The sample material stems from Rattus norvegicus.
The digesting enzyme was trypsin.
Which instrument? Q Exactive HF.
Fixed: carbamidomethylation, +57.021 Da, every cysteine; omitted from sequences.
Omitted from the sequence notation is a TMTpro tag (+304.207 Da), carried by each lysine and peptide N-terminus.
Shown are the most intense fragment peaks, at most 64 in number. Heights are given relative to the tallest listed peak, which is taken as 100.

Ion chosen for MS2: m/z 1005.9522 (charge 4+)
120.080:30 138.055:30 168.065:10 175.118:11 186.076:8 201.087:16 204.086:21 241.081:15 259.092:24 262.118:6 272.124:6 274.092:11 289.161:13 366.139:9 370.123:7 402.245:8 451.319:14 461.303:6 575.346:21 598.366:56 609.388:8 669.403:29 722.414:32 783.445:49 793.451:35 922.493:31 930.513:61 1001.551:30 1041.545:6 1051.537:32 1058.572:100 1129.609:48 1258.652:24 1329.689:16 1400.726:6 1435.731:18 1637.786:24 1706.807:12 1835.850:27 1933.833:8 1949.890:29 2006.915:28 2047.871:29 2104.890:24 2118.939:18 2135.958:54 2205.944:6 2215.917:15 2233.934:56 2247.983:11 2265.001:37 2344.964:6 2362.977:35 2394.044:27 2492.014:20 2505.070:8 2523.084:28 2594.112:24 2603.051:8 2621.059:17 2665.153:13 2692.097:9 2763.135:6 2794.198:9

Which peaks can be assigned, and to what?
175.118 (y1), 289.161 (y2), 402.245 (y3), 598.366 (y5), 669.403 (y6), 783.445 (y7), 930.513 (y8), 1001.551 (y9), 1058.572 (y10), 1129.609 (y11), 1258.652 (y12), 1329.689 (y13), 1400.726 (y14), 461.303 (b2), 575.346 (b3), 722.414 (b4), 793.451 (b5), 922.493 (b6), 1051.537 (b7), 1435.731 (b10), 1637.786 (b12), 1933.833 (b14), 2047.871 (b15), 2104.890 (b16), 2233.934 (b17), 2362.977 (b18), 2492.014 (b19), 2621.059 (b20), 2692.097 (b21), 2763.135 (b22), 1041.545 (y10-17), 1706.807 (b13-98), 1835.850 (b14-98), 1949.890 (b15-98), 2006.915 (b16-98), 2135.958 (b17-98), 2215.917 (b17-18), 2265.001 (b18-98), 2344.964 (b18-18), 2394.044 (b19-98), 2523.084 (b20-98), 2603.051 (b20-18), 2594.112 (b21-98), 2665.153 (b22-98), 2794.198 (b23-98), 2205.944 (a17), 201.087 (internal AE), 241.081 (internal EE-18), 259.092 (internal EE), 262.118 (internal NF), 272.124 (internal EAA), 120.080 (imm F)

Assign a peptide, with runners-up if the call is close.
#1 GVNFAEEPMRSDS[Phospho]ENGEEEEAAEAGAFNAPVINR: 0.90
#2 GVNFAEEPMRS[Phospho]DSENGEEEEAAEAGAFNAPVINR: 0.10
Same sequence; the site is what is uncertain.